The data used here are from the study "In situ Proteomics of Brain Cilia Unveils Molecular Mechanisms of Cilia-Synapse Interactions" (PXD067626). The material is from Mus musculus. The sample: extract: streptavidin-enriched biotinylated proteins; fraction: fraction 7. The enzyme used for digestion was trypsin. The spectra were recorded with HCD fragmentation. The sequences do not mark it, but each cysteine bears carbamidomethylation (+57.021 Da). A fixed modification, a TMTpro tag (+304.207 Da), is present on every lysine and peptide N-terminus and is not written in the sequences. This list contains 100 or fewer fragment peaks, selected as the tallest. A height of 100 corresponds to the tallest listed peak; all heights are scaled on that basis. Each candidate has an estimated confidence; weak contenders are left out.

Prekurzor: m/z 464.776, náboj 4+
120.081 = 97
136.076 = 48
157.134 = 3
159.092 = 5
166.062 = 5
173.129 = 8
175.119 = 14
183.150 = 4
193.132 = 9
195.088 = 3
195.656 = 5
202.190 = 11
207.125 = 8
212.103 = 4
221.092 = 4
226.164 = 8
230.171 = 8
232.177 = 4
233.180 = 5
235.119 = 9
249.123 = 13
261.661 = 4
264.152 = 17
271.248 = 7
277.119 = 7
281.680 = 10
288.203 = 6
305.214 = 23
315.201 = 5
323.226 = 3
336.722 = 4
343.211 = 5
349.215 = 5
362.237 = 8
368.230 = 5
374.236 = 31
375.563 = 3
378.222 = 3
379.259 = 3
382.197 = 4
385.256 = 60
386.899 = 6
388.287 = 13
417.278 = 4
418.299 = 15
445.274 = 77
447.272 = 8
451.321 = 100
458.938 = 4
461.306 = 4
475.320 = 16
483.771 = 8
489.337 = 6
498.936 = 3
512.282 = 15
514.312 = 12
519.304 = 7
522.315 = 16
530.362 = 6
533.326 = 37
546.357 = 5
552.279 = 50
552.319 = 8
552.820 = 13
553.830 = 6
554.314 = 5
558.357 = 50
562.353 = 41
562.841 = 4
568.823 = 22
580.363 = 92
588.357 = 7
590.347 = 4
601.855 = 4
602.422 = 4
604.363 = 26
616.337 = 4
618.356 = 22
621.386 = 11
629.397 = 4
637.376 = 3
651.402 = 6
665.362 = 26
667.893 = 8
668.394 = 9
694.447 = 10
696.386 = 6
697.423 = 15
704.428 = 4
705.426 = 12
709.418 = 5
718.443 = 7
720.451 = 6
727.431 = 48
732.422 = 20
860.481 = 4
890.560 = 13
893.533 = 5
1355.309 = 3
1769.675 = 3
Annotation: 175.119 (y1); 288.203 (y2); 385.256 (y3); 193.132 (y3^2); 522.315 (y4); 261.661 (y4^2); 621.386 (y5); 720.451 (y6); 890.560 (y8); 514.312 (y9^2); 343.211 (y9^3); 562.841 (y10^2); 375.563 (y10^3); 362.237 (b1); 475.320 (b2); 604.363 (b3); 732.422 (b4); 483.771 (b6^2); 512.282 (b7^2); 568.823 (b8^2); 618.356 (b9^2); 667.893 (b10^2); 368.230 (y3-NH3); 704.428 (a4); 447.272 (VHPL internal); 305.214 (cleaved tag); 668.394 (b10^2 M+1)
Best candidate: GLEQPHGLVVHPLR
Certainty: very high
Chemical formula: C78[13C]7H139N23[15N]2O21; Share of listed intensity explained: 25%; Bonds covered: 13 of 13; Observed mass: 1855.075 Da; Termini: one end was not made by the enzyme